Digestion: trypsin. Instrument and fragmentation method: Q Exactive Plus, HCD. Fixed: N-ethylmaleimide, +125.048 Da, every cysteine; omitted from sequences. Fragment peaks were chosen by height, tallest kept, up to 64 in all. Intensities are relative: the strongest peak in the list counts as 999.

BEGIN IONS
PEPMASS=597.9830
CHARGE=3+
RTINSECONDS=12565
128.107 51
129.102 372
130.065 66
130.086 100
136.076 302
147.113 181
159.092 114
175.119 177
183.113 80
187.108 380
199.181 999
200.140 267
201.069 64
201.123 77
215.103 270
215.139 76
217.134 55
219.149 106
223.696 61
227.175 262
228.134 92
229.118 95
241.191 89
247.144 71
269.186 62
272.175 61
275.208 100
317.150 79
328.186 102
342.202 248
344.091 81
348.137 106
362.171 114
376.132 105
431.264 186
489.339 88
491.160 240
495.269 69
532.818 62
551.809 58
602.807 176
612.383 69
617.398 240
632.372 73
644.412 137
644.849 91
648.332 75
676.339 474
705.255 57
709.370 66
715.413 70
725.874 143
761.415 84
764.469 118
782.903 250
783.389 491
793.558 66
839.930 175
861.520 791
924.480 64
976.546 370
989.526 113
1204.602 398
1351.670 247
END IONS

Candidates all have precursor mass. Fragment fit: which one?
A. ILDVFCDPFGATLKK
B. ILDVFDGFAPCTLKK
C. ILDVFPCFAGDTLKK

A, peptide ILDVFCDPFGATLKK. Count of matched b and y ions: 17 for A, 12 for B and 12 for C.

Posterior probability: 0.99
Ions assigned:
- 129.10: y(1)-H2O
- 130.09: y(1)-NH3
- 147.11: y(1)
- 187.11: internal DV-CO
- 199.18: a(2)
- 201.12: internal LD-CO
- 215.10: internal DV
- 215.14: internal TL
- 219.15: internal VF-CO
- 227.18: b(2)
- 229.12: internal LD
- 247.14: internal VF
- 275.21: y(2)
- 328.19: internal LDV
- 342.20: b(3)
- 344.09: internal CD
- 348.14: internal FC-CO
- 362.17: internal DVF
- 376.13: internal FC
- 431.26: y(8)²⁺
- 489.34: y(4)
- 491.16: internal FCD
- 602.81: y(10)²⁺
- 617.40: y(6)
- 676.34: y(11)²⁺
- 725.87: y(12)²⁺
- 764.47: y(7)
- 783.39: y(13)²⁺
- 839.93: y(14)²⁺
- 861.52: y(8)
- 976.55: y(9)
- 1204.60: y(10)
- 1351.67: y(11)